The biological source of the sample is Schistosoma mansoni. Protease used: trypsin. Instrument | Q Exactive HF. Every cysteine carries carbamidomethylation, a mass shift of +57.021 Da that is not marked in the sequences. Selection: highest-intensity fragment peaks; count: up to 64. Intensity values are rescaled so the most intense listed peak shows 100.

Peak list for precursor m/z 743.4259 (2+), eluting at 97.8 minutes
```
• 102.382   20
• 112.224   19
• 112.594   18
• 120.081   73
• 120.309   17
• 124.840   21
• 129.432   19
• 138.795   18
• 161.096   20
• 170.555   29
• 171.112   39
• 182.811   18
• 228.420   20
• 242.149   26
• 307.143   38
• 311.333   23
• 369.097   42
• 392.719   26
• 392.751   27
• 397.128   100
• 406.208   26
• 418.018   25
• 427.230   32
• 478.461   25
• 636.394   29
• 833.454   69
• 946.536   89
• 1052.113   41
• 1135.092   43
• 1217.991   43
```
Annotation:
y2 +CK	307.143
y3 +V	406.208
y8	833.454
y9 +L	946.536
b2 +LG	171.112
b3 +A	242.149
b5 +NA	427.230
Peptide call: LGANAILGVSLAVCK - high, 99%
Mods: only the fixed ones | Elemental formula: C65H116N18O19S | Theoretical neutral mass: 1484.8385 Da | Precursor error: -0.8 ppm | Intensity explained: 31% | Backbone bonds with an ion: 7 of 14 | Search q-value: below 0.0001 | Source protein: Enolase (ENO, Q27877) | Species: Schistosoma mansoni | Observed mass: 1484.837 Da